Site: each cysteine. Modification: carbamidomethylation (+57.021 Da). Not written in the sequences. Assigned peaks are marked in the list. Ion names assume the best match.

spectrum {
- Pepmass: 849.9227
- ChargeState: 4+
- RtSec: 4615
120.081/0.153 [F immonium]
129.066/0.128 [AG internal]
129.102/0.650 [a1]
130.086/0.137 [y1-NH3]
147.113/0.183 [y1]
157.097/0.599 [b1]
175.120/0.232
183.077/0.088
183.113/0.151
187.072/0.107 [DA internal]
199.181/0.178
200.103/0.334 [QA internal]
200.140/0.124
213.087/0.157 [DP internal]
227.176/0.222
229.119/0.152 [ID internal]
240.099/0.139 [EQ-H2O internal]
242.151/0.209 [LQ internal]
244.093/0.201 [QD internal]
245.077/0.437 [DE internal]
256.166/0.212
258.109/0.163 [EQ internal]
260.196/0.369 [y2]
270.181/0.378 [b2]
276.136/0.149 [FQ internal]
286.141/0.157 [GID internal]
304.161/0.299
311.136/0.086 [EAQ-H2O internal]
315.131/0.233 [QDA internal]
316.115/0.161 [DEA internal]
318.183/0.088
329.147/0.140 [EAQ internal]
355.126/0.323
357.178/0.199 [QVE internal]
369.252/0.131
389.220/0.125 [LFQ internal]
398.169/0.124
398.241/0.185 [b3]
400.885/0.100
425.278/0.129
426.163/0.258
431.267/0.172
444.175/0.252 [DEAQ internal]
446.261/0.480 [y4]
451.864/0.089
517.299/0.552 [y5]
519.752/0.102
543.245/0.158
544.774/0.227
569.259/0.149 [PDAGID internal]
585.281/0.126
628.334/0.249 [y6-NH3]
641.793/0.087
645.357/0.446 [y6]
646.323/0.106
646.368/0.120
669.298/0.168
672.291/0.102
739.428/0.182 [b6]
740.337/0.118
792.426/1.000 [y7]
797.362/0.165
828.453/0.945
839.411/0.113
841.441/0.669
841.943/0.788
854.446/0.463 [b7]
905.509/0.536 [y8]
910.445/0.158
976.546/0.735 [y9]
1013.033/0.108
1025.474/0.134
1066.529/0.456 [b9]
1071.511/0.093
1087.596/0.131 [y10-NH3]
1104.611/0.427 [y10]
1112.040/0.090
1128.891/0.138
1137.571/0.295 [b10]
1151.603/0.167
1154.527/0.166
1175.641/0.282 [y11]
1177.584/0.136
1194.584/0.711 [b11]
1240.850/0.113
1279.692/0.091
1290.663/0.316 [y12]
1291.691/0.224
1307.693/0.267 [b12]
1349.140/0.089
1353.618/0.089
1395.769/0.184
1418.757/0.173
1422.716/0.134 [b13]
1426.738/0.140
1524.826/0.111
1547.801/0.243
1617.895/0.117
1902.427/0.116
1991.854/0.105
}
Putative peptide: (carb)-LLQANRDPDAGIDEAQVEQDAQALFQAGELK
P(correct): 0.99
Mods: carbamylation on the N-terminus; Molecular formula: C144H230N42O53; Precursor mass error: +0.7 ppm; Bonds covered: 21 of 30; From protein: Annexin A5 (ANXA5, P08758); Residues: 156-186; Observed mass: 3395.662 Da; Residues the ladder does not order: A4-R6, P8-D9, E14-Q19, G28-E29

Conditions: Origin (species): Homo sapiens. Sample details: clinical group: histologically normal; time: adult; material: monocytes; extract: basic reversed-phase peptide fractionation; method: basic reversed-phase fractionation, LTQ Orbitrap Elite; fraction: 08. Precursors were fragmented using HCD.